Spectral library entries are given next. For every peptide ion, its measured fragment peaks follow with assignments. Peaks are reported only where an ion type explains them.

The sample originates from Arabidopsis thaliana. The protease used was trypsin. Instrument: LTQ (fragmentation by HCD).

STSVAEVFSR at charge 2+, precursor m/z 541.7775
894.4648 [50] y8
807.4337 [21] y7
708.3655 [100] y6
637.3295 [34] y5
508.2871 [24] y4
409.2187 [17] y3
357.1768 [13] b4-H2O
300.1551 [6] internal VAE
276.1187 [7] b3
262.1496 [7] y2
258.1080 [50] b3-H2O
201.0870 [6] internal AE
189.0865 [33] b2
187.1074 [14] internal SV
175.1185 [22] y1
171.0760 [35] b2-H2O
161.0916 [33] a2
159.1122 [25] internal SV-CO
158.0919 [9] y1-NH3
120.0807 [18] Imm-F
Estimated confidence: 0.99

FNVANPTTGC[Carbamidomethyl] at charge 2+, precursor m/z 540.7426
535.2170 [53] y5
432.2307 [15] b4
361.1873 [32] b3
337.1154 [31] y3
285.1566 [14] internal NVA
262.1169 [69] b2
236.0692 [65] y2
179.0480 [100] y1
133.0428 [25] Imm-C(cam)
120.0807 [78] Imm-F
Estimated confidence: 0.99

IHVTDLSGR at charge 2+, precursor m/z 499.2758
747.3979 [36] y7
648.3298 [23] y6
547.2831 [3] y5
442.7314 [24] y8^2
433.7243 [3] y8-H2O^2
432.2553 [10] y4
350.2177 [9] b3
258.1441 [2] internal LSG
251.1496 [100] b2
237.1355 [8] internal HV
229.1175 [5] internal DL
223.1547 [53] a2
209.1395 [7] internal HV-CO
201.1227 [6] internal VT
183.1124 [3] internal VT-H2O
175.1186 [31] y1
158.0921 [4] y1-NH3
112.0870 [2] Imm-R-NH3
110.0713 [22] Imm-H
Estimated confidence: 0.99